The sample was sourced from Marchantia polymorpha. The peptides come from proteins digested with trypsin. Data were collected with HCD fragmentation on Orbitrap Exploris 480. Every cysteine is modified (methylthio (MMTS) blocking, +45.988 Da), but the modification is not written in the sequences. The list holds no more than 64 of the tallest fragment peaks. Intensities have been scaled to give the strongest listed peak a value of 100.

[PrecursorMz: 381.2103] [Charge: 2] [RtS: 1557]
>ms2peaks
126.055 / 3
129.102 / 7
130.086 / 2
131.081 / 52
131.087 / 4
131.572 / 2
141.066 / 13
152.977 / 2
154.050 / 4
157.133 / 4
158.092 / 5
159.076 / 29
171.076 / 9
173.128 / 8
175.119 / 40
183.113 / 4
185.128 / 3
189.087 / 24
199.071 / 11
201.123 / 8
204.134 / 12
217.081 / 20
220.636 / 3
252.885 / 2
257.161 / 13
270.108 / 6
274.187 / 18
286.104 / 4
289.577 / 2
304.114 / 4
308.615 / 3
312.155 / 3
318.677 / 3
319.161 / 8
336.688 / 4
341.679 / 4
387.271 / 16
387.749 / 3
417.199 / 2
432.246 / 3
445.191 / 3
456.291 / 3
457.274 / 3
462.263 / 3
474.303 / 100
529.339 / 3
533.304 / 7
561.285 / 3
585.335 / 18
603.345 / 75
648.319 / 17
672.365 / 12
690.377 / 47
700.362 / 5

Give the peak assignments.
131.081 [a2]; 141.066 [b2-H2O]; 158.092 [y1-NH3]; 159.076 [b2]; 173.128 [int SL-CO]; 175.119 [y1]; 183.113 [int SL-H2O]; 189.087 [int SE-CO]; 199.071 [int SE-H2O]; 201.123 [int SL]; 217.081 [int SE]; 257.161 [y2-NH3]; 270.108 [b3-H2O]; 274.187 [y2]; 286.104 [int SES-H2O]; 304.114 [int SES]; 336.688 [y6-H2O++]; 387.271 [y3]; 417.199 [int SESL]; 456.291 [y4-H2O]; 457.274 [y4-NH3]; 474.303 [y4]; 585.335 [y5-H2O]; 603.345 [y5]; 672.365 [y6-H2O]; 690.377 [y6]

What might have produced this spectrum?
ASESLVR
Confidence: very strong

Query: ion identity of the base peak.
Ion y4 is the peak at m/z 474.303: the last 4 residues (SLVR), charge 1+.

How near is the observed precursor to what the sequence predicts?
With a calculated m/z of 381.2112, the error comes to -2.5 ppm.

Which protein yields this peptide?
Uncharacterized protein (Mp_5g05790, A0AAF6BFC3), residues 762 to 768; it is shared, with other genes numbering 1.

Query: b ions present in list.
b2.